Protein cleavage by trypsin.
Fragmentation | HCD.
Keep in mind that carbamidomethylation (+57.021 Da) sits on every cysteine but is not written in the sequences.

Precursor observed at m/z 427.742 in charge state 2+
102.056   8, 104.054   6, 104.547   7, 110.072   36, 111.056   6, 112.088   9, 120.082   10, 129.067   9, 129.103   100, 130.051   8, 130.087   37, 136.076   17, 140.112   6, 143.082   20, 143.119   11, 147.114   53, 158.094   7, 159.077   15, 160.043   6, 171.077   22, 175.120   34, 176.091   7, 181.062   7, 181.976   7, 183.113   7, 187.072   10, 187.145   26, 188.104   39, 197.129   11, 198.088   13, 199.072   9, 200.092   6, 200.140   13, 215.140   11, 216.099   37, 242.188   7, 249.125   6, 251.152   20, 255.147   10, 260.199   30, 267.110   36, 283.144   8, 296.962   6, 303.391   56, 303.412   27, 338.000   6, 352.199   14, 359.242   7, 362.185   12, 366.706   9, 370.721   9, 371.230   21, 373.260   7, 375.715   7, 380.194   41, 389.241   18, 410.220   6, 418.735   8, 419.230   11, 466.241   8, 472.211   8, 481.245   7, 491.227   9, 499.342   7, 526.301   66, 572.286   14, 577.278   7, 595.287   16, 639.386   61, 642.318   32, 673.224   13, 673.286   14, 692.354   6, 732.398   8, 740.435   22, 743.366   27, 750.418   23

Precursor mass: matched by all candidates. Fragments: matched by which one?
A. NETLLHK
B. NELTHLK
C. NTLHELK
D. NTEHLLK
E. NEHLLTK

Select C (NTLHELK). Compare the matched b and y ions: 3 for A, 5 for B, 10 for C, 7 for D and 3 for E.

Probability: 0.99
Ions assigned:
147.114,y1
260.199,y2
389.241,y3
526.301,y4
639.386,y5
740.435,y6
370.721,y6++
216.099,b2
466.241,b4
595.287,b5
129.103,y1-H2O
130.087,y1-NH3
242.188,y2-H2O
371.230,y3-H2O
198.088,b2-H2O
199.072,b2-NH3
577.278,b5-H2O
188.104,a2
418.735,parent-H2O++
419.230,parent-NH3++
352.199,int. TLH
362.185,int. LHE-H2O
380.194,int. LHE
481.245,int. TLHE
102.056,E immonium
110.072,H immonium